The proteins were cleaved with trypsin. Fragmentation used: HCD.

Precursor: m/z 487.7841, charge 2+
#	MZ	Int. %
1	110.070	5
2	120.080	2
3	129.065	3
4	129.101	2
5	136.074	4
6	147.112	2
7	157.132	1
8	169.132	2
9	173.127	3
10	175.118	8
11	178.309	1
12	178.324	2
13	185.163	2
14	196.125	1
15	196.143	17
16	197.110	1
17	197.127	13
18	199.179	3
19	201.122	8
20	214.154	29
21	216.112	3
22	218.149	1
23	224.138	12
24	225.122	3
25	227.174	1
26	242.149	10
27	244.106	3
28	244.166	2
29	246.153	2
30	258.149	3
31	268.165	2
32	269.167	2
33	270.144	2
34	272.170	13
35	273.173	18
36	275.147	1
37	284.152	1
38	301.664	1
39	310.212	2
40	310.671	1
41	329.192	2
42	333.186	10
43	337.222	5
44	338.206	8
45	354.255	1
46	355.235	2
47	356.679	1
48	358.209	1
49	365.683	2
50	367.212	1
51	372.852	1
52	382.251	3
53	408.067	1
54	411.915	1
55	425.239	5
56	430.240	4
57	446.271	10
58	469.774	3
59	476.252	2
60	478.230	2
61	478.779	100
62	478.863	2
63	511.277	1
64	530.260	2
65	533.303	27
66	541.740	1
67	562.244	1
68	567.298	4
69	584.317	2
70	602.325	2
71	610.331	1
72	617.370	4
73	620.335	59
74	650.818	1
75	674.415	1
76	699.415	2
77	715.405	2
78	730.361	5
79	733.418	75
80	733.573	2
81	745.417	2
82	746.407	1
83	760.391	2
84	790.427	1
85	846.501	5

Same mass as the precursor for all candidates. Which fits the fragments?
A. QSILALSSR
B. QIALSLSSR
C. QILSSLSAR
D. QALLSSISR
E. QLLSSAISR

Option: C; peptide: QILSSLSAR.

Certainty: high
Peak annotations:
  173.127 LS-28 internal
  175.118 y1
  199.179 IL-28 internal
  201.122 LS internal
  214.154 a2
  224.138 b2-18
  225.122 b2-17
  227.174 IL internal
  242.149 b2
  246.153 y2
  258.149 y5-18^2
  301.664 y6-18^2
  310.671 y6^2
  333.186 y3
  337.222 b3-18
  338.206 b3-17
  355.235 b3
  358.209 y7-18^2
  367.212 y7^2
  425.239 b4-17
  446.271 y4
  478.779 p-18^2
  533.303 y5
  602.325 y6-18
  620.335 y6
  715.405 y7-18
  733.418 y7
  846.501 y8